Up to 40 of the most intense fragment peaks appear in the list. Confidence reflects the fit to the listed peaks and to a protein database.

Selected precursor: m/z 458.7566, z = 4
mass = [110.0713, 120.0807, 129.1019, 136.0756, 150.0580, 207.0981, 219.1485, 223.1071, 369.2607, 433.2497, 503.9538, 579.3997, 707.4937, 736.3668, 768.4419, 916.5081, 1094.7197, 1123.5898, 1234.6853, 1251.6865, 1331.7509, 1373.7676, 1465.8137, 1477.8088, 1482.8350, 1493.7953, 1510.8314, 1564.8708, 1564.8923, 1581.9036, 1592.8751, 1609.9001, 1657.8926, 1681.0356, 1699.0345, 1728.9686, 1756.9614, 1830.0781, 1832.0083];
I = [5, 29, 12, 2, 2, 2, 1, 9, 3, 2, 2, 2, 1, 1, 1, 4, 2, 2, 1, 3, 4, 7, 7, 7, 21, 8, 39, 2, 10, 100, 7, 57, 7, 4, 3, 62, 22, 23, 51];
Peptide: [Acetyl]-SRQVVRSSKFRHVFG
Est. probability: 90%
Elemental formula: C81H130N28O21; Mass error: +0.4 ppm; Intensity explained: 70%; Backbone bonds with an ion: 5 of 14; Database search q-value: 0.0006; Source protein: Coronin-1A (Coro1a, O89053); Location: 2-16; Measured neutral mass: 1830.997 Da; Stretches of unproven order: S1-R6, S7-R11
Fragment assignments: 110.0713 = imm(H) | 120.0807 = imm(F) | 223.1071 = y(2) | 768.4419 = b(6) | 916.5081 = prec^2 | 1373.7676 = b(11) | 1482.8350 = a(12) | 1493.7953 = b(12)-NH3 | 1510.8314 = b(12) | 1581.9036 = a(13) | 1592.8751 = b(13)-NH3 | 1609.9001 = b(13) | 1728.9686 = a(14) | 1756.9614 = b(14)
Probably mixed in: IRVPLKKMKSIRETM (4+, m/z 458.28): 150.0580 = y(1) | 369.2607 = b(3) | 579.3997 = b(5) | 707.4937 = b(6) | 736.3668 = y(6) | 1094.7197 = b(9) | 1123.5898 = y(9) | 1251.6865 = y(10)

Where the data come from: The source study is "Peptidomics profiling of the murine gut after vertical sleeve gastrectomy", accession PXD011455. Species: Mus musculus. Experimental condition: extract: 80% acetonitrile supernatant, HLB solid phase extraction, reduced and alkylated peptides. No protease step here; the peptides were measured undigested. Tandem mass spectra were obtained on Q Exactive.